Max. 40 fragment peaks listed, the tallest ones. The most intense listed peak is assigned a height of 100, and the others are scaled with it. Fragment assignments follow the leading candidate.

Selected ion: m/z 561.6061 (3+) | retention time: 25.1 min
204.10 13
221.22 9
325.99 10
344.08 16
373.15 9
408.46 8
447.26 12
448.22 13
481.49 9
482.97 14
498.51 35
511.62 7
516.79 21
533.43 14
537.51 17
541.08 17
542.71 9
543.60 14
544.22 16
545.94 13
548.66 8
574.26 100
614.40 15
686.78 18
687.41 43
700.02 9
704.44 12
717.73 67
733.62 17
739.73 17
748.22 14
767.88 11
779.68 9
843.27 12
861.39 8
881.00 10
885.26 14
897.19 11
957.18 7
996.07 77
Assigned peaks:
204.10: y2
574.26: y7
687.41: y8
344.08: y8^2+
843.27: y10
717.73: y15^2+
897.19: b8
996.07: b9
498.51: b9^2+
Candidates:
* FTPGNC[Carbamidomethyl]YGVIGANGAGK (0.99)
Formula: C73H111N21O23S | Matched intensity: 50% | Source protein: ATPase subunit of ABC transporter with duplicated ATPase domains (C8U37_1239, A0A2T5IBQ4) | Position in protein: 24-40 | Protein's organism: Trichococcus patagoniensis | Residues whose order the peaks leave open: F1-T2, P3-Y7, G11-A15, G16-K17

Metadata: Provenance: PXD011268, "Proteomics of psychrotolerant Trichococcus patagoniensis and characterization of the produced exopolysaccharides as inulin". Origin (species): Trichococcus patagoniensis. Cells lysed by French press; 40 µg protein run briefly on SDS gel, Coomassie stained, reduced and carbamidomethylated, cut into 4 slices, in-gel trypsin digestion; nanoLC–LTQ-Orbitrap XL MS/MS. Conditions of this sample: strain: DSM 18806T; material: cells; treatment: growth at 30 °C; extract: French press lysate, in-gel tryptic digest; fraction: gel slice b. Digest: trypsin. Frag. method: CID. The fragment scans are low resolution (about ±0.5 m/z).